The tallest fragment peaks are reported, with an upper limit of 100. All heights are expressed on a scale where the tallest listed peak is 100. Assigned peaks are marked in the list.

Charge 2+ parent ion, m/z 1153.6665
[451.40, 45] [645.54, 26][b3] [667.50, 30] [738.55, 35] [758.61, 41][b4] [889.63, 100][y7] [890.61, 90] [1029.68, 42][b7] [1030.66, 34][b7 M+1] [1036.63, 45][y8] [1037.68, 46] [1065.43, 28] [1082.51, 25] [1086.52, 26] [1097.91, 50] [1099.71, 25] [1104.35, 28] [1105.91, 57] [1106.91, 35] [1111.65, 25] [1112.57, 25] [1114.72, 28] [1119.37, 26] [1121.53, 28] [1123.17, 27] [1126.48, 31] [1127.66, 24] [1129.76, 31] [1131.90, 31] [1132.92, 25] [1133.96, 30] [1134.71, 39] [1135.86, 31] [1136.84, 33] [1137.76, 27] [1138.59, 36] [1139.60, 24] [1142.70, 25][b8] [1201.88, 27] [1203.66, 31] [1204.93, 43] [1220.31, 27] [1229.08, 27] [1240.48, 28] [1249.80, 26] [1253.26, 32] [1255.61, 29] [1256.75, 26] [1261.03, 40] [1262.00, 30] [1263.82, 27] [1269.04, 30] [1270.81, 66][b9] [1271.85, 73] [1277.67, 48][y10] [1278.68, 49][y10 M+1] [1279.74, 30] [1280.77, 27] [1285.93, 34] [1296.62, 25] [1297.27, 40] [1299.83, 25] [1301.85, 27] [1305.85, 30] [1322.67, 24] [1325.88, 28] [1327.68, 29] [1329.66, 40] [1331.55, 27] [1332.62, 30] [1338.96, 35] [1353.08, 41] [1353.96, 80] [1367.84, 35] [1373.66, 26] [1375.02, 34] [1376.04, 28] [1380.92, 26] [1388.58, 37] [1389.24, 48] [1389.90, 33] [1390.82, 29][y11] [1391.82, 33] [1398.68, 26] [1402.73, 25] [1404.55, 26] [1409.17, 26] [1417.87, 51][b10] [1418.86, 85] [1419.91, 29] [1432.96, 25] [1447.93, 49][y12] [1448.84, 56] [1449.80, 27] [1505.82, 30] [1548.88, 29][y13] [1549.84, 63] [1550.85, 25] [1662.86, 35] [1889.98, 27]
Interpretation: [TMTpro]-LNLLTGLLQFPPELMFR
Probability: 90%
Competing matches: none close
Mods: a TMTpro tag on the N-terminus | Molecular formula: C103[13C]7H177N23[15N]2O26S | Explained intensity: 18% | Bond coverage: 8 of 16 | From protein: 2-oxoadipate dehydrogenase complex component E1 (DHTKD1, Q96HY7) | Protein positions: 227-243 | Taxon: Homo sapiens | Measured neutral mass: 2305.318 Da | Order not fixed by the main ion series: L1-L3, P11-R17

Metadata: This sample is of Homo sapiens origin. HEK293T cells were subjected to Torin1 treatment or withdrawal of single amino acids, and newly synthesized proteins were labelled with azidohomoalanine, enriched on streptavidin and quantified by TMTpro 16plex. Experimental condition: strain: HEK293T; material: cultured cells; extract: AHA-labelled newly synthesized proteins, streptavidin enrichment. Protease for the digest: trypsin. The instrument was Orbitrap Fusion Lumos, and the fragmentation method was CID. Low-resolution MS/MS; allow 0.5 m/z on fragment masses.